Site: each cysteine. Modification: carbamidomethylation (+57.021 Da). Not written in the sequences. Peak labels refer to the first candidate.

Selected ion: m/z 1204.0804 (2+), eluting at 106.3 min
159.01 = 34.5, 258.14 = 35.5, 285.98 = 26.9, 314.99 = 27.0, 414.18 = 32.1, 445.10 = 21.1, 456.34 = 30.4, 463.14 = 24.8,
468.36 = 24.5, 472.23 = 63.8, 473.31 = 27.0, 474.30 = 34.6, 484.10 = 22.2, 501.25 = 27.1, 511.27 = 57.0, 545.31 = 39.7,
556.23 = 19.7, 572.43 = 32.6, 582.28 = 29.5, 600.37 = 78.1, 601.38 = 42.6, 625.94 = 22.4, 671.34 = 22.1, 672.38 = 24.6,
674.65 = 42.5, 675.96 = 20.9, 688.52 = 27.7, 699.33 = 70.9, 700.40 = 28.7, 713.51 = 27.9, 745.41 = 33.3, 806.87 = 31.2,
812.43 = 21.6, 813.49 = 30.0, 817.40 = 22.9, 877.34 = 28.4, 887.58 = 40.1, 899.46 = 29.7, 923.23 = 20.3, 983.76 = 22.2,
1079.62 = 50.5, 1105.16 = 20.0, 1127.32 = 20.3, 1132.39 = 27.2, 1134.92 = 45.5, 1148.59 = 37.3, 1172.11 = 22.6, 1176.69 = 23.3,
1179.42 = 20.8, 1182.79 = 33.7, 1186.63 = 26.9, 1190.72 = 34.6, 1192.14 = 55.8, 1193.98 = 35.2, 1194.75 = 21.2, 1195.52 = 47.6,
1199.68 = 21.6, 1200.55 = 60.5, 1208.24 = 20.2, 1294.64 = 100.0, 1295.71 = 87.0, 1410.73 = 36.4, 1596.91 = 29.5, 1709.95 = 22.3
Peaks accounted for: y5+ (474.30) | y6+ (545.31) | y8+ (745.41) | y10+ (887.58) | y13+ (1294.64) | b5+ (414.18) | b6+ (600.37) | b7+ (699.33) | b8+ (812.43) | y5-H2O+ (456.34) | b6-H2O+ (582.28) | a7+ (671.34) | parent-H2O++ (1195.52) | immonium W (159.01) | b7+ iso1 (700.40) | y13+ iso1 (1295.71)
Peptide: GAVDAWVIWDPYFAAAEAGGNAR - 90%
Modified residues: none | Elemental formula: C111H155N29O32 | Bond coverage: 9 of 22 | From protein: Putative aliphatic sulfonates-binding protein (KEC54_18745, A0AAX3WD79) | Residues: 187-209 | Organism: Methylorubrum extorquens | Residues whose order the peaks leave open: G1-A5, W9-D10, P11-F13, A16-E17, G19-R23

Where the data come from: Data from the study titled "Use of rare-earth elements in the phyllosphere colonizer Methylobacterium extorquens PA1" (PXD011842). This sample is of Methylorubrum extorquens PA1 origin. Sample conditions: strain: PA1; material: bacterial cells; setting: in planta (Arabidopsis thaliana phyllosphere). Proteins were cut into peptides with trypsin. How were the spectra acquired? On Orbitrap Fusion, using HCD. Low-resolution MS/MS; allow 0.5 m/z on fragment masses.